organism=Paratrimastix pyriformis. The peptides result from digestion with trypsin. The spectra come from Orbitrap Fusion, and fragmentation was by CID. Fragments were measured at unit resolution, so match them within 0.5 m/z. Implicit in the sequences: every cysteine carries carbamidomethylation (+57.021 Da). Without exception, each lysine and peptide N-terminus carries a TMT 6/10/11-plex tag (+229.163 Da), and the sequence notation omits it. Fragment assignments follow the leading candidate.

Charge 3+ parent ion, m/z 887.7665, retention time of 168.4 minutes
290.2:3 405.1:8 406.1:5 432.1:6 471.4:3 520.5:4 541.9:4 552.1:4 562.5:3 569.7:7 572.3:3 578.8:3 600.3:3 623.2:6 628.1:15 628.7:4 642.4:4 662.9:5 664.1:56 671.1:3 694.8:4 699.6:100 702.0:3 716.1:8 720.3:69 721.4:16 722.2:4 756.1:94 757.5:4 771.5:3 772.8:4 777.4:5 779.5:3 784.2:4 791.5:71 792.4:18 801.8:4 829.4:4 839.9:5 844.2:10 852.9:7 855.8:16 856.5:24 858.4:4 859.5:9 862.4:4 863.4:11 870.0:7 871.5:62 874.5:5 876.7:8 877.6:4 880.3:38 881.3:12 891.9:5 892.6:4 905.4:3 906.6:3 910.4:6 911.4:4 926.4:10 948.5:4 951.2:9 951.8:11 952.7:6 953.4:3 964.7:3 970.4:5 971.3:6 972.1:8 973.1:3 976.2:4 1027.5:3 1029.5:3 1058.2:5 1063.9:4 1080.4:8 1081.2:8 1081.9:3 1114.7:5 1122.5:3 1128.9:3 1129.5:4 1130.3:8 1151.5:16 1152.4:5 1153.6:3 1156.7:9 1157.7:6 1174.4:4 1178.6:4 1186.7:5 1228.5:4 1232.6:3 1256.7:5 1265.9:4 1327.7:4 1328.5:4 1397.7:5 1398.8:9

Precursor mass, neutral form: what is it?
(m/z − 1.00728) × 3 = 2660.278 Da.

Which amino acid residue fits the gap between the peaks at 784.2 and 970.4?
Between the peaks lies a gap of 186.2, matching tryptophan (W), for which the residue mass is 186.1.

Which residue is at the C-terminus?
Arginine [R].

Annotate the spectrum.
y_2 at 290.2, y_3 at 405.1, y_4 at 552.1, y_5 at 623.2, y_6 at 720.3, y_7 at 880.3, y_8 at 951.2, y_9 at 1080.4, y_10 at 1151.5, b_6 at 784.2, b_7 at 970.4, b_9 at 1156.7, b_11^2 at 664.1, b_12 at 1397.7, b_12^2 at 699.6, b_13^2 at 756.1, b_14^2 at 791.5, b_15^2 at 855.8, y_7-H2O at 862.4, y_7-NH3 at 863.4, y_6 M+1 at 721.4, y_7 M+1 at 881.3, y_10 M+1 at 1152.4, b_9 M+1 at 1157.7

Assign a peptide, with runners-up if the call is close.
  SDPPSAWSVVAALAEACPAFDDR, probability 0.99

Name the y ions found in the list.
y2, y3, y4, y5, y6, y7, y8, y9 and y10.